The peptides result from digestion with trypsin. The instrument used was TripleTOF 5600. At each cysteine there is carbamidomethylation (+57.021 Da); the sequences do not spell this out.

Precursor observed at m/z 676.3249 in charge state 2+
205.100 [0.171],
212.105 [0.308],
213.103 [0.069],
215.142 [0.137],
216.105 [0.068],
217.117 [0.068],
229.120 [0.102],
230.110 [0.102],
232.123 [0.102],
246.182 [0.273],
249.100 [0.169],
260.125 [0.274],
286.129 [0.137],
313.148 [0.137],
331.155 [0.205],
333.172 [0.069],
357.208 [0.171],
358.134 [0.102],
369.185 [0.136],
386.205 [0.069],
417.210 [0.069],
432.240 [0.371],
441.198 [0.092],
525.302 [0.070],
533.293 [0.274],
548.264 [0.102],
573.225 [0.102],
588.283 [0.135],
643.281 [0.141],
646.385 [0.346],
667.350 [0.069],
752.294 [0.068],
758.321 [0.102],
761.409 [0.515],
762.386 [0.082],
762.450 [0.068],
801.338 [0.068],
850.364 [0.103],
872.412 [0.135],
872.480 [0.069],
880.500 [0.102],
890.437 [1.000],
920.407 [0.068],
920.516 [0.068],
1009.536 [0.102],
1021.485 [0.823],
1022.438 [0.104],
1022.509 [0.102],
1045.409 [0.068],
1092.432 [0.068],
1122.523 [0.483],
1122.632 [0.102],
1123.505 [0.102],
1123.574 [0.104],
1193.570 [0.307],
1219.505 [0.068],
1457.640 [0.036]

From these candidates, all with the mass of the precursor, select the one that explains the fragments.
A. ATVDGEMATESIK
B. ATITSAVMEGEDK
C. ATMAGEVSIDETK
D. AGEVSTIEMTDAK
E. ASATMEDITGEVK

Answer E: ASATMEDITGEVK. b and y ions matched in the spectrum: 1 for A, 0 for B, 0 for C, 1 for D and 12 for E.

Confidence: secure, 99%
What each peak is: b3-18 (212.105) | int(DI) (229.120) | b3 (230.110) | y2 (246.182) | int(SAT) (260.125) | b4-18 (313.148) | b4 (331.155) | y3-18 (357.208) | y4 (432.240) | y5 (533.293) | b6-18 (573.225) | y11-18^2+ (588.283) | y6 (646.385) | y7 (761.409) | b8-18 (801.338) | y8 (890.437) | b9 (920.407) | y9 (1021.485) | y10 (1122.523) | y11 (1193.570)